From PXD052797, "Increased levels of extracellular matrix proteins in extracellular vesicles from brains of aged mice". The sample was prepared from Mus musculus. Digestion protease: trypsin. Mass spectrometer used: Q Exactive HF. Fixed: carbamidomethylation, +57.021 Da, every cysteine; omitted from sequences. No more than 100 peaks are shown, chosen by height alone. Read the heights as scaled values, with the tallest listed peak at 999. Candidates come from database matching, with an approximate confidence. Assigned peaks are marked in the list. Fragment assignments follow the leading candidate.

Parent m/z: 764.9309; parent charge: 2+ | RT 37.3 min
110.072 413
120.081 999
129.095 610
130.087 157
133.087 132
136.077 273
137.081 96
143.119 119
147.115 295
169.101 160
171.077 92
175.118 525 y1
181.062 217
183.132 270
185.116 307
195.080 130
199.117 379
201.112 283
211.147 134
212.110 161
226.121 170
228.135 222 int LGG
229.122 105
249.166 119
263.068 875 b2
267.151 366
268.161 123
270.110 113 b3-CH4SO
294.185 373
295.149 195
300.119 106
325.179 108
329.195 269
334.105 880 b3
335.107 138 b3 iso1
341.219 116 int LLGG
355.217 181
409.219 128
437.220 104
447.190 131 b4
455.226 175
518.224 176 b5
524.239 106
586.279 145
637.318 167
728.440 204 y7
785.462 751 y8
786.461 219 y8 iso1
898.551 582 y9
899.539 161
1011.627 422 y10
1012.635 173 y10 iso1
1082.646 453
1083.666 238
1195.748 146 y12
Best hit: M(ox)DALALLGGLVNVAR
Reliability: very strong, 99%
Modified residues: oxidation on M1
Molecular formula: C66H117N19O20S
Monoisotopic mass: 1527.8443 Da
Explained intensity: 39%
Bonds covered: 8 of 14
Taxon: Mus musculus